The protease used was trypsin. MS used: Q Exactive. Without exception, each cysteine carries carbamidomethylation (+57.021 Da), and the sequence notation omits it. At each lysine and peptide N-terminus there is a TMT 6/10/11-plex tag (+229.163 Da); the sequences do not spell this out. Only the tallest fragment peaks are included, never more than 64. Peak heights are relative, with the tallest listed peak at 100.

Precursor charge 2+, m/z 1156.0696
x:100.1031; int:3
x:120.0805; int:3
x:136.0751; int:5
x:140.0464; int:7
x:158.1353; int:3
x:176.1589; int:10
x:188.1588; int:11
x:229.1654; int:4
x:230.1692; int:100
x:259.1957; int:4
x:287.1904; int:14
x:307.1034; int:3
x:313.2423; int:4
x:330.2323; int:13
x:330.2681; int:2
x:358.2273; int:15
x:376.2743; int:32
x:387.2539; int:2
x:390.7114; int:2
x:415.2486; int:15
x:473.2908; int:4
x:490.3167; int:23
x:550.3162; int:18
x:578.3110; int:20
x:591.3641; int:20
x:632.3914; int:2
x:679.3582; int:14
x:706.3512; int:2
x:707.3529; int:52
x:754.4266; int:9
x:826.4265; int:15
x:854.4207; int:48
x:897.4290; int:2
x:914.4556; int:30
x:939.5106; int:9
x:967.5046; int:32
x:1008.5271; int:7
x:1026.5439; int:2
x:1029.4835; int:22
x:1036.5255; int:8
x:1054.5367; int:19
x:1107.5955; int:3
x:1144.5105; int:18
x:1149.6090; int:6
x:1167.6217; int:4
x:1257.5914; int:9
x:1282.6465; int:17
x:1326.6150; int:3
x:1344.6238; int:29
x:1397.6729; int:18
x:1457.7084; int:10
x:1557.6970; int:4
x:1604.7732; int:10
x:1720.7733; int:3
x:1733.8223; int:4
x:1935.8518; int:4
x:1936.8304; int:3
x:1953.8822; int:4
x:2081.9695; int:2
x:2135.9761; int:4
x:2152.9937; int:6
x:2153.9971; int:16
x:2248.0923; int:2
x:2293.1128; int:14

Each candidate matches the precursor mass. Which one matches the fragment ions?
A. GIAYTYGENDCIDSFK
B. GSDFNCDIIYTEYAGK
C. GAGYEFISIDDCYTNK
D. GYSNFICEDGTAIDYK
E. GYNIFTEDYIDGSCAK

C, i.e. GAGYEFISIDDCYTNK.

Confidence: 99%
Assigned peaks:
376.2743,y1
490.3167,y2
591.3641,y3
754.4266,y4
914.4556,y5
1029.4835,y6
1144.5105,y7
1257.5914,y8
1344.6238,y9
1457.7084,y10
1604.7732,y11
1733.8223,y12
287.1904,b1
358.2273,b2
415.2486,b3
578.3110,b4
707.3529,b5
854.4207,b6
967.5046,b7
1054.5367,b8
1167.6217,b9
1282.6465,b10
1397.6729,b11
1557.6970,b12
1720.7733,b13
1935.8518,b15
473.2908,y2-NH3
897.4290,y5-NH3
1326.6150,y9-H2O
1036.5255,b8-H2O
1149.6090,b9-H2O
259.1957,a1
330.2323,a2
387.2539,a3
550.3162,a4
679.3582,a5
826.4265,a6
939.5106,a7
1026.5439,a8
120.0805,imm F
136.0751,imm Y
230.1692,cleaved tag